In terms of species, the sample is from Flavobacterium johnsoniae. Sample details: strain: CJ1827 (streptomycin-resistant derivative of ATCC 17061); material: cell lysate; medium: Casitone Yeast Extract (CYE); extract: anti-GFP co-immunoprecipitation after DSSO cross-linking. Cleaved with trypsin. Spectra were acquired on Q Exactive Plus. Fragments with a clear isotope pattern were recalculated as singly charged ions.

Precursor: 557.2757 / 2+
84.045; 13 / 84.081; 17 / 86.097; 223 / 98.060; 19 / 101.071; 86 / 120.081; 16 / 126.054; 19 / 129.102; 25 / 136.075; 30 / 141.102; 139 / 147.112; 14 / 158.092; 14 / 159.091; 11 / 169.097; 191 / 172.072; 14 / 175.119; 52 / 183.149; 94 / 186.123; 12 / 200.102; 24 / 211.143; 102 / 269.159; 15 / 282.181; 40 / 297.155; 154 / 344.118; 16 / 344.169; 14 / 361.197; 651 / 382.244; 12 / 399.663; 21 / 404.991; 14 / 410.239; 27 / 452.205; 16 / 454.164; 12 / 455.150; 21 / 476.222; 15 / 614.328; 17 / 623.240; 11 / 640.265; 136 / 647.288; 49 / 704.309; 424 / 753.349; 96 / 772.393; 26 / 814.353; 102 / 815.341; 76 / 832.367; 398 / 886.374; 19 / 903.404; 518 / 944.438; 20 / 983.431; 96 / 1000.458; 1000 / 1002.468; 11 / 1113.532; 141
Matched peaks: 84.045 is immonium Q-NH3, 86.097 is immonium L/I, 101.071 is immonium Q, 141.102 is int(PA-CO), 158.092 is y1-NH3, 159.091 is immonium W, 169.097 is int(PA), 172.072 is int(GN), 175.119 is y1, 183.149 is a2, 200.102 is int(AQ), 211.143 is b2, 282.181 is b3, 297.155 is int(PAQ), 344.118 is int(GGND), 344.169 is y2-NH3, 361.197 is y2, 382.244 is a4, 410.239 is b4, 452.205 is y8(2+), 476.222 is y3, 647.288 is y5, 704.309 is y6, 753.349 is b8, 814.353 is y7-H2O, 815.341 is y7-NH3, 832.367 is y7, 886.374 is y8-NH3, 903.404 is y8, 983.431 is y9-NH3, 1000.458 is y9
Candidates:
  IPAQGGNDWR - 99%
Modifications: none; Monoisotopic mass: 1112.5363 Da; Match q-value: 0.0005; Order not shown by the fragments: G6-N7